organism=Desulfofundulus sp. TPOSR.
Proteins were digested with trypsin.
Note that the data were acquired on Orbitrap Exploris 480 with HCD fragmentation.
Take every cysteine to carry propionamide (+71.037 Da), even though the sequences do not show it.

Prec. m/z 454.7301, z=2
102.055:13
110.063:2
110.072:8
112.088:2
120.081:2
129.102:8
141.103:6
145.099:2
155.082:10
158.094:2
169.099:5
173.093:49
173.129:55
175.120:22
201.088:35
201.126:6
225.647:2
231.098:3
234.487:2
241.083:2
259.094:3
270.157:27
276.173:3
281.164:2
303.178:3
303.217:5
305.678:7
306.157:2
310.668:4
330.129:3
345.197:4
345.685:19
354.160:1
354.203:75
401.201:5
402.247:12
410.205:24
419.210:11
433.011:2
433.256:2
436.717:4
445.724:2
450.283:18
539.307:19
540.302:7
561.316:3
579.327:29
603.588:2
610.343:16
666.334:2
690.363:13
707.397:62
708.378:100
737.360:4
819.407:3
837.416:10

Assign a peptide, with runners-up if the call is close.
AEEEFKR
Match confidence: 0.99

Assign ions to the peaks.
175.120 [y1 +R], 303.217 [y2 +K], 450.283 [y3 +F], 579.327 [y4 +E], 708.378 [y5 +E], 837.416 [y6 +E], 419.210 [y6++], 201.088 [b2 +AE], 330.129 [b3 +E], 158.094 [y1-NH3], 433.256 [y3-NH3], 561.316 [y4-H2O], 281.164 [y4-H2O++], 690.363 [y5-H2O], 345.685 [y5-H2O++], 819.407 [y6-H2O], 410.205 [y6-H2O++], 173.093 [a2], 445.724 [precursor-H2O++], 231.098 [int EE-CO], 241.083 [int EE-H2O], 259.094 [int EE], 276.173 [int FK], 102.055 [E immonium], 112.088 [R-NH3 immonium], 120.081 [F immonium]

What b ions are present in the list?
b2 and b3.

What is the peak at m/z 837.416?
m/z 837.416 is due to y6, that is, the last 6 residues (EEEFKR), charge 1+.